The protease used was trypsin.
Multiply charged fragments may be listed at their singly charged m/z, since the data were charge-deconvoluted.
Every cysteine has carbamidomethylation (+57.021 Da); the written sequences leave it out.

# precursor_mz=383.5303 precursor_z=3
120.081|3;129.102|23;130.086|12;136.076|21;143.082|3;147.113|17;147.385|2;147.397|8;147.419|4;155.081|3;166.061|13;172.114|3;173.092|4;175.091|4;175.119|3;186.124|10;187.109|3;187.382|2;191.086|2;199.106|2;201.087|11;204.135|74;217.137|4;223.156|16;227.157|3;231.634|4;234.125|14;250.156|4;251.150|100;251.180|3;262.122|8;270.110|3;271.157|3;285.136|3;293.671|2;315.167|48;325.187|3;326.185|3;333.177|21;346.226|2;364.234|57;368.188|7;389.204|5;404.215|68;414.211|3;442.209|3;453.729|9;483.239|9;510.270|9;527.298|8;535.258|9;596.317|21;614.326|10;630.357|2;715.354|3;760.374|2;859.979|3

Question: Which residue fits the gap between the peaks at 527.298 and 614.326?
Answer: Observed difference: 87.028. Matching residue: serine (S). Residue mass: 87.032.

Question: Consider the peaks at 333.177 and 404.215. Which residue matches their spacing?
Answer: Gap 71.038: alanine (A), residue mass 71.037.

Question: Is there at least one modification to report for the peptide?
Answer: The answer is no.

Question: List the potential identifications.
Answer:
* LHLYSMAEGK: 99%

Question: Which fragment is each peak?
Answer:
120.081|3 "none";129.102|23 "y1-H2O+";130.086|12 "y1-NH3+";136.076|21 "imm. Y";143.082|3 "none";147.113|17 "y1+";147.385|2 "none";147.397|8 "none";147.419|4 "none";155.081|3 "none";166.061|13 "none";172.114|3 "none";173.092|4 "internal AE-CO";175.091|4 "none";175.119|3 "none";186.124|10 "y2-H2O+";187.109|3 "y2-NH3+";187.382|2 "none";191.086|2 "none";199.106|2 "none";201.087|11 "internal AE";204.135|74 "y2+";217.137|4 "none";223.156|16 "a2+";227.157|3 "none";231.634|4 "none";234.125|14 "none";250.156|4 "none";251.150|100 "b2+";251.180|3 "none";262.122|8 "none";270.110|3 "none";271.157|3 "none";285.136|3 "none";293.671|2 "none";315.167|48 "y3-H2O+";325.187|3 "none";326.185|3 "none";333.177|21 "y3+";346.226|2 "b3-H2O+";364.234|57 "b3+";368.188|7 "none";389.204|5 "none";404.215|68 "y4+";414.211|3 "internal HLY";442.209|3 "none";453.729|9 "none";483.239|9 "none";510.270|9 "none";527.298|8 "b4+";535.258|9 "y5+";596.317|21 "b5-H2O+";614.326|10 "b5+";630.357|2 "none";715.354|3 "none";760.374|2 "none";859.979|3 "none"

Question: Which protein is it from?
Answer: Cyclin-G-associated kinase (LOC118262157, A0A9R0E2S4, Spodoptera frugiperda), residues 640 to 649 (not unique: other genes encoding it, 1).